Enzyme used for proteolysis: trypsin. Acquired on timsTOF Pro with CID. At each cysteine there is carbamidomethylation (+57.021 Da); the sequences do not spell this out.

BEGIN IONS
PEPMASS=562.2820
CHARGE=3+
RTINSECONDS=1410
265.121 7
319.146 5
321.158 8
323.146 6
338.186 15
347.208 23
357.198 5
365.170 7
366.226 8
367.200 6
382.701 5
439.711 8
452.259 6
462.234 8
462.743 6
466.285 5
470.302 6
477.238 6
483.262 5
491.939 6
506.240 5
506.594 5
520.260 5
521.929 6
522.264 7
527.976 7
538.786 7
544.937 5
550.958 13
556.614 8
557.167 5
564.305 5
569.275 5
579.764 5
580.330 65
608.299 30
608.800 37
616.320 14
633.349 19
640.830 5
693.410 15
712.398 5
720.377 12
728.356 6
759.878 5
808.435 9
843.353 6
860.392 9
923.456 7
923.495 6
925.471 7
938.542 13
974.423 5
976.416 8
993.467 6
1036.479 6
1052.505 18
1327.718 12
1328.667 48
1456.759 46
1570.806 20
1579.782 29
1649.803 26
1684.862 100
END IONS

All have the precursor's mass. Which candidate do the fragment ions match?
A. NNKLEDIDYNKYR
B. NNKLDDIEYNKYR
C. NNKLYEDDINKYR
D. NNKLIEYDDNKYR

Candidate C.

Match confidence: almost certain
Ions assigned:
  321.158 y2-NH3
  338.186 y2
  347.208 y5^2
  357.198 b3
  452.259 b4-H2O
  462.234 y7^2
  466.285 y3
  556.614 prec-NH3^3
  580.330 y4
  608.299 y9^2
  608.800 y9^2+i
  616.320 b5-NH3
  633.349 b5
  693.410 y5
  720.377 y11-NH3^2
  808.435 y6
  860.392 b7-NH3
  923.456 y7
  974.423 b8-H2O
  1052.505 y8
  1328.667 y10
  1456.759 y11
  1570.806 y12